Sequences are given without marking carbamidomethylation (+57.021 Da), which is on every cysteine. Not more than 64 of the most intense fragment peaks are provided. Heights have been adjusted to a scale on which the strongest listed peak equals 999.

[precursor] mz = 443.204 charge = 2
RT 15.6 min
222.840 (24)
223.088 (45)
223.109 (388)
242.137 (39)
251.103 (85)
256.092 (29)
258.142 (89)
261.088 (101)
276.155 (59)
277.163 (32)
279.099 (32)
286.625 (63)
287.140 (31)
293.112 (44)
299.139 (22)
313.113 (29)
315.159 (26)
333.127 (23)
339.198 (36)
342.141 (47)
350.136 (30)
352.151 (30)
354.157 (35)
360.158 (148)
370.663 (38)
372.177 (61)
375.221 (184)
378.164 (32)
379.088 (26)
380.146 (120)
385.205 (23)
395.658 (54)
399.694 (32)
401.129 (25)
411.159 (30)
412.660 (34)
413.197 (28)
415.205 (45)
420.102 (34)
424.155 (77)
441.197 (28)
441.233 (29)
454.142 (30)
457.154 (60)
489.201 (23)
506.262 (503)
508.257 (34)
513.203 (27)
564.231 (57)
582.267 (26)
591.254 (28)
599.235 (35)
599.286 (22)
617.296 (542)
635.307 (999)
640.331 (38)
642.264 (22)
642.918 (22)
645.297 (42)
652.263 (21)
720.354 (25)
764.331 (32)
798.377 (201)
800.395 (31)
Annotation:
276.155 y2+
375.221 y3+
506.262 y4+
635.307 y5+
798.377 y6+
399.694 y6++
251.103 b2+
380.146 b3+
258.142 y2-H2O+
617.296 y5-H2O+
223.109 a2+
352.151 a3+
261.088 EM internal
293.112 YE internal
360.158 EMV internal
424.155 YEM internal
489.201 EMVE internal
Suggested sequence: SYEMVEK
How sure: 99%
Could also be: none in contention
Elemental formula: C38H60N8O14S; Calculated mass: 884.3950 Da; Share of listed intensity explained: 70%; Bond coverage: 5 of 6; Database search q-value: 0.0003; Order taken from the database: E6-K7

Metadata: In terms of species, the sample is from Flavobacterium johnsoniae. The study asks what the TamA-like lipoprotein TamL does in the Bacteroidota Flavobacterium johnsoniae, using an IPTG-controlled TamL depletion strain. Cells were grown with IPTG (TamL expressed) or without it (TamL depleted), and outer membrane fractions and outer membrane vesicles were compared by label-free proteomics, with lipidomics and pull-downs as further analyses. Experimental condition: medium: CYE medium. Protein cleavage by trypsin. What were the spectra measured on? timsTOF Pro.